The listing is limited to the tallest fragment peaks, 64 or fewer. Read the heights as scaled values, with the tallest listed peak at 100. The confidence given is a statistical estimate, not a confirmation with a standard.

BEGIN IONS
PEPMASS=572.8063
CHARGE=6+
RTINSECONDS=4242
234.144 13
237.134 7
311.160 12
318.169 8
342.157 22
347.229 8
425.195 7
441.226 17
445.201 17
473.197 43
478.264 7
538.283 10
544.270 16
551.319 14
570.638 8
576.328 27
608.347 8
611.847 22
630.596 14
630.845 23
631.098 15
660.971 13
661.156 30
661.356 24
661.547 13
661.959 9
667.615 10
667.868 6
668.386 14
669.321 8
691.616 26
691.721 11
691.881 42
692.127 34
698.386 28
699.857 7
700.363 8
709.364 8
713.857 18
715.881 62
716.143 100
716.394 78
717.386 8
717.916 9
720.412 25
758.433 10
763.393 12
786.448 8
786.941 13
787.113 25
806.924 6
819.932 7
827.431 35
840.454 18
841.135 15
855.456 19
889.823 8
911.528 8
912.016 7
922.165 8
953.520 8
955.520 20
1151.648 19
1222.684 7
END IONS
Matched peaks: y2 +SK (234.144) | y3 +L (347.229) | y5 +GF (551.319) | y6 +F (698.386) | y7 +E (827.431) | y8 +K (955.520) | y8^2+ (478.264) | y10 +PV (1151.648) | y10^2+ (576.328) | y11 +A (1222.684) | y11^2+ (611.847) | y12^2+ +I (668.386) | y13^2+ +V (717.916) | y14^2+ +H (786.448) | y16^2+ +HL (911.528) | y19^3+ +SHL (720.412) | y21^3+ +SI (787.113) | y22^3+ +C[+57.0215] (840.454) | b4 (473.197) | b6 +VP (669.321) | a4 (445.201) | internal-GFH (342.157) | internal-GFHV (441.226)
Best hit: MGFHVPPFC[+57.0215]SISHLHLHVIAPVKEFGFLSK - 99%
Modifications: carbamidomethylation on C9 | Bonds covered: 17 of 29 | Protein match: Adenosine 5'-monophosphoramidase HINT3 (Hint3, Q9CPS6) | Residues: 114-143 | Species: Mus musculus | Measured neutral mass: 3430.794 Da | Residues the ladder does not order: M1-H4, V5-P6, P7-F8, S10-I11, S12-L14, H15-L16, P21-V22, G26-F27, S29-K30

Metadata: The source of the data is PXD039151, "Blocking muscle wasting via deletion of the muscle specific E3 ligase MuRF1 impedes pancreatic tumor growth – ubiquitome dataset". The sample was obtained from Mus musculus. Tibialis anterior muscles pooled per group (3-6 mice), proteins extracted and trypsin digested, diGly (K-ε-GG) peptides enriched with the PTMScan Ubiquitin Remnant Motif kit, LC-MS/MS on Orbitrap Fusion Lumos. Recorded for this sample: material: tibialis anterior muscle (pooled); extract: diGly (K-ε-GG) ubiquitin remnant peptide enrichment. The proteins had been digested by trypsin. Note that the data were acquired on Orbitrap Fusion Lumos with HCD fragmentation.